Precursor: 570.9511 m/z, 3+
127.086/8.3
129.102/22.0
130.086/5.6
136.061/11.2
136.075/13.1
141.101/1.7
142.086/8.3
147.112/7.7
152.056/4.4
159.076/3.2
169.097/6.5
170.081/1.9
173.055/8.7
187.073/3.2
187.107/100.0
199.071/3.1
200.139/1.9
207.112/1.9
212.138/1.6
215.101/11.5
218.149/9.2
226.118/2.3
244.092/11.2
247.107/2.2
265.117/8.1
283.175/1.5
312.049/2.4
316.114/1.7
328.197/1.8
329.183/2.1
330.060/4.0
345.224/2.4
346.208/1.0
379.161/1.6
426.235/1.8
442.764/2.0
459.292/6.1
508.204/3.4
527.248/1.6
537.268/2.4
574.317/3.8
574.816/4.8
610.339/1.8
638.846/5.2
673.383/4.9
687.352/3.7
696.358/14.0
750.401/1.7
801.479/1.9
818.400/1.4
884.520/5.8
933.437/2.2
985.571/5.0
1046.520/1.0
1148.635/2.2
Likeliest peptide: (cam)-DVDGAYMTKVDLQAK
Chance of being right: 35%
Close rivals: DVDGAYM(cam)TKVDLQAK 25%; DVD(cam)GAYMTKVDLQAK 5%; something unlisted 35%
The doubt is over which residue is modified.
Precursor neutral mass: 1709.831 Da
Peak annotations (top candidate):
  129.102 y1-H2O
  130.086 y1-NH3
  136.075 imm Y
  147.112 y1
  173.055 b1
  200.139 y2-H2O
  218.149 y2
  244.092 int. DGA
  328.197 y3-H2O
  329.183 y3-NH3
  346.208 y3
  442.764 y8-H2O++
  459.292 y4
  574.317 y5
  673.383 y6
  801.479 y7
  884.520 y8-H2O

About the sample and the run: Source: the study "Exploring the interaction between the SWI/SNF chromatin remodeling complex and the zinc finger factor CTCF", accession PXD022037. The sample material stems from Homo sapiens. Sample conditions: strain: WiT49; material: cell lysate immunoprecipitate; genotype: CTCF overexpression; treatment: anti-CTCF immunoprecipitation; lysate pretreatment: Benzonase. The sample was digested using trypsin. Acquisition: HCD on Q Exactive HF.